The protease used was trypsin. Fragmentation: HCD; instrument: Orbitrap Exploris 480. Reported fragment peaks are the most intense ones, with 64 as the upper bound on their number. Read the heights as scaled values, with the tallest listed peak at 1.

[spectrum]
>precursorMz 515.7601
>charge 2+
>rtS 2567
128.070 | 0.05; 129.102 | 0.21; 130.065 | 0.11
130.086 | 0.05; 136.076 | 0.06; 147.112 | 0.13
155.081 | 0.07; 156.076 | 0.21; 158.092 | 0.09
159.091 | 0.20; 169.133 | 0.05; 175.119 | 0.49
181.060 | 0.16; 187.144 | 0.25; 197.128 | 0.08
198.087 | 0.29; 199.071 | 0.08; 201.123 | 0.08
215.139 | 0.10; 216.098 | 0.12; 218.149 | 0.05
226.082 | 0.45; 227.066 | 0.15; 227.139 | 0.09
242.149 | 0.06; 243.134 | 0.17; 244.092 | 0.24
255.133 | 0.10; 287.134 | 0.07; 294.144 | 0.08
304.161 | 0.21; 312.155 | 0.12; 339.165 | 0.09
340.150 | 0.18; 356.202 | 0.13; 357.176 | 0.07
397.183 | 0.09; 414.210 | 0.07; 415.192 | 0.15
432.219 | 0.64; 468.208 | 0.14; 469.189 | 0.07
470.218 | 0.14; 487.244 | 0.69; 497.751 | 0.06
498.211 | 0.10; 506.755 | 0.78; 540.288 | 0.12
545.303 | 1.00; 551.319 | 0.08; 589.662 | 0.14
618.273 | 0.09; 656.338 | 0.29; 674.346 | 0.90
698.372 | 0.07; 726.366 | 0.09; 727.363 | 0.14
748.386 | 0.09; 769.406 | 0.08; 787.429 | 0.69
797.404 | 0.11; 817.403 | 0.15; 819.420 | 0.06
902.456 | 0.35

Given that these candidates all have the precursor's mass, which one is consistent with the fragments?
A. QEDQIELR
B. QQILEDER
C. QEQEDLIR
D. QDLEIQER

QDLEIQER, choice D.

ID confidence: confident, 99%
Peaks accounted for: y1-NH3 = 158.092, y1 = 175.119, int(LE-CO) = 215.139, a2 = 216.098, b2-H2O = 226.082, b2-NH3 = 227.066, int(IQ) = 242.149, int(LE) = 243.134, b2 = 244.092, y2-NH3 = 287.134, y2 = 304.161, b3-H2O = 339.165, b3-NH3 = 340.150, b3 = 357.176, y3-H2O = 414.210, y3-NH3 = 415.192, y3 = 432.219, b4-H2O = 468.208, b4-NH3 = 469.189, precursor-H2O²⁺ = 506.755, y4 = 545.303, y5-H2O = 656.338, y5 = 674.346, b6 = 727.363, y6 = 787.429, y7 = 902.456